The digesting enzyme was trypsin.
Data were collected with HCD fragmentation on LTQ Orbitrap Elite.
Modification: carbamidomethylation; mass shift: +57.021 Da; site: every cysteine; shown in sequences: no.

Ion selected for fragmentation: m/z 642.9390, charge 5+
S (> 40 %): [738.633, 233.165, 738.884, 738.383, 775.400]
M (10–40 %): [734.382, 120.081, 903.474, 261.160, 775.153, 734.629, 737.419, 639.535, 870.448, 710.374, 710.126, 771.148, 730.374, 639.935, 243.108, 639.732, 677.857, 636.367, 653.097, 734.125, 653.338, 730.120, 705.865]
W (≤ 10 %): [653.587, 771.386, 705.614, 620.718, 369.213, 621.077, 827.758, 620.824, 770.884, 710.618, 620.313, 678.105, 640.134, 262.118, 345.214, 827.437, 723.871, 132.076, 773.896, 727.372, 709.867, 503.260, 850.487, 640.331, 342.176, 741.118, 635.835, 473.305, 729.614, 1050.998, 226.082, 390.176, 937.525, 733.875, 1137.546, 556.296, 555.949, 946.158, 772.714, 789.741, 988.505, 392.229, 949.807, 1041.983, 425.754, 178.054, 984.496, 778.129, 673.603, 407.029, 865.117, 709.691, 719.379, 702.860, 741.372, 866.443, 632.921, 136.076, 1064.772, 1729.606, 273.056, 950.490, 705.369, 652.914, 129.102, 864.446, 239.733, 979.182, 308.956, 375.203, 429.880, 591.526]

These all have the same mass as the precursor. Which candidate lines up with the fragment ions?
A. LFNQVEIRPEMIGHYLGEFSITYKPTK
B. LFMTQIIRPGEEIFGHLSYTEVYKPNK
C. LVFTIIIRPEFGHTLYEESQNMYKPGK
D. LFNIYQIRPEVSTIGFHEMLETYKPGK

LFNQVEIRPEMIGHYLGEFSITYKPTK, candidate A. b and y ions matched in the spectrum: 21 for A, 2 for B, 0 for C and 3 for D.

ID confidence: confident
Ions assigned: 345.21 y3, 473.31 y4, 636.37 y5, 737.42 y6, 369.21 y6(2+), 850.49 y7, 425.75 y7(2+), 937.53 y8, 635.84 y11(2+), 773.90 y13(2+), 705.37 y18(3+), 789.74 y20(3+), 827.44 y21(3+), 870.45 y22(3+), 903.47 y23(3+), 946.16 y24(3+), 261.16 b2, 375.20 b3, 503.26 b4, 709.69 b18(3+), 988.51 b25(3+), 129.10 y1-H2O, 984.50 y17-NH3(2+), 727.37 b12-NH3(2+), 233.17 a2, 639.54 precursor-NH3(5+), 342.18 internal NQV, 390.18 internal FNQ, 120.08 Imm-F, 136.08 Imm-Y, 639.73 precursor-NH3(5+) isotope, 639.94 precursor-NH3(5+) 2nd isotope, 640.13 precursor-NH3(5+) 3rd isotope